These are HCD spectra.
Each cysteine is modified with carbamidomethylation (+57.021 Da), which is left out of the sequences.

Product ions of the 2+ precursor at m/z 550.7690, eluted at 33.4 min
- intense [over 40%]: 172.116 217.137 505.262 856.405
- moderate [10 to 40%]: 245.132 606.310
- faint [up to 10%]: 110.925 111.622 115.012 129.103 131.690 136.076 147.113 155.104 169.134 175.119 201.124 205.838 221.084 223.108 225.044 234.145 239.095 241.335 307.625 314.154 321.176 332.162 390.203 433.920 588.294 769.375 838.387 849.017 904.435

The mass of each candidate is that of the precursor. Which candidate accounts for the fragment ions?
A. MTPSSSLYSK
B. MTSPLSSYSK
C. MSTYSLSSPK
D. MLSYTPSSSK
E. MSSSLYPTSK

D, MLSYTPSSSK. Matching the b and y ions to the spectrum gives 2 for A, 2 for B, 1 for C, 9 for D and 2 for E.

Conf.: firm
Peak identities:
129.103 → y(1)-H2O
136.076 → Imm-Y
147.113 → y(1)
201.124 → internal LS
217.137 → a(2)
234.145 → y(2)
245.132 → b(2)
314.154 → b(3)-H2O
321.176 → y(3)
332.162 → b(3)
505.262 → y(5)
588.294 → y(6)-H2O
606.310 → y(6)
769.375 → y(7)
838.387 → y(8)-H2O
856.405 → y(8)